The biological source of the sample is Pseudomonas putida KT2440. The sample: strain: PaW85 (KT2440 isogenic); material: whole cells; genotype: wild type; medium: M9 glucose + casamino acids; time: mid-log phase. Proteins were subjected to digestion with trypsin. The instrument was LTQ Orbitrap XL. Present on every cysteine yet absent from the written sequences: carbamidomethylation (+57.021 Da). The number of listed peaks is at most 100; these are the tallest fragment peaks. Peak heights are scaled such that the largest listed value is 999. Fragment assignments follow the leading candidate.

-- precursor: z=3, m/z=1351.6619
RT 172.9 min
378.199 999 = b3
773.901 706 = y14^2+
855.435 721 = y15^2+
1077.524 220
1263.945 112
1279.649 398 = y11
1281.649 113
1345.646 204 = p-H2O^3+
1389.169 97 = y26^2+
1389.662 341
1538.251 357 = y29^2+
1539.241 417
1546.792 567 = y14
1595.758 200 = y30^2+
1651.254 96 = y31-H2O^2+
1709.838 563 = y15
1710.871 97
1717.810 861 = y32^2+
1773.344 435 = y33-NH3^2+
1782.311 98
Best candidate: TYLLQDEDGQITDAHSISAGLDYPGIGPEHAYLHEVK, low; TYLLQDQDGQITDAHSISAGLDYPGIGPEHAYLHEVK selected as M+1, very low
Another sequence also explains some of the peaks.
Observed mass: 4051.964 Da